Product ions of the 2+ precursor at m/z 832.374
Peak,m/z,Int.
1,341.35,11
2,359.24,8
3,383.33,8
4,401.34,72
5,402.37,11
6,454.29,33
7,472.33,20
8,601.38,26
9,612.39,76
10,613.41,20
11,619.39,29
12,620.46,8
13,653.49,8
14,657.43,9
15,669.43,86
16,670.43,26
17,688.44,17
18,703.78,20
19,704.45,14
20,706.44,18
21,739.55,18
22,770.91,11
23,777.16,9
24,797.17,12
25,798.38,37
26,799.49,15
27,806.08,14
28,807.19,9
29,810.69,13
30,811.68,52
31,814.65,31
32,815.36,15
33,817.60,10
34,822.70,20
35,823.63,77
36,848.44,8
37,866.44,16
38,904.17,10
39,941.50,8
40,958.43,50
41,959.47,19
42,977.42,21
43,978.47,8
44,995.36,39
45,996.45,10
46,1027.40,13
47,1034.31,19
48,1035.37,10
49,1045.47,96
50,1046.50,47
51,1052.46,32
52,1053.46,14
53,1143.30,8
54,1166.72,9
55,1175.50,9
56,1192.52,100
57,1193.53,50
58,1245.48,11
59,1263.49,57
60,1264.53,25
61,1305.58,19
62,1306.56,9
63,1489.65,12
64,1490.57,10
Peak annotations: 1192.52 = y10, 1045.47 = y9, 669.43 = y6, 823.63 = p-H2O^2, 612.39 = y5, 401.34 = y3, 1263.49 = b12, 1193.53 = y10 M+1, 958.43 = y8, 1046.50 = y9 M+1, 995.36 = b9, 798.38 = y7, 454.29 = b5-H2O, 1052.46 = b10, 619.39 = b6, 601.38 = b6-H2O, 670.43 = y6 M+1, 1264.53 = b12 M+1, 977.42 = b9-H2O, 613.41 = y5 M+1, 472.33 = b5, 703.78 = y12^2, 1034.31 = b10-H2O, 959.47 = y8 M+1, 1305.58 = y11, 739.55 = y13^2, 706.44 = b7, 688.44 = b7-H2O, 866.44 = b8, 799.49 = y7 M+1, 1053.46 = b10 M+1, 1027.40 = y9-H2O, 1489.65 = b14, 402.37 = y3 M+1, 1245.48 = b12-H2O, 341.35 = b4-H2O, 996.45 = b9 M+1, 1490.57 = b14 M+1, 1035.37 = b10-H2O M+1, 1306.56 = y11 M+1, 1175.50 = y10-NH3, 653.49 = y11^2, 978.47 = b9-H2O M+1, 941.50 = y8-NH3, 848.44 = b8-H2O, 359.24 = b4, 620.46 = b6 M+1
Peptide: DAATLFSC(cam)EGPNPER
How sure: very strong
Formula: C69H106N20O26S
Monoisotopic mass: 1662.7308 Da
Observed mass: 1662.733 Da

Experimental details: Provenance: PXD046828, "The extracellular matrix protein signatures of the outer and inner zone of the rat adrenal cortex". In terms of species, the sample is from Rattus norvegicus. The protein sample was treated with trypsin for digestion. Peptides were fragmented with CID and the spectra were recorded on LTQ Orbitrap Velos. MS2 resolution: low (0.5 m/z tolerance).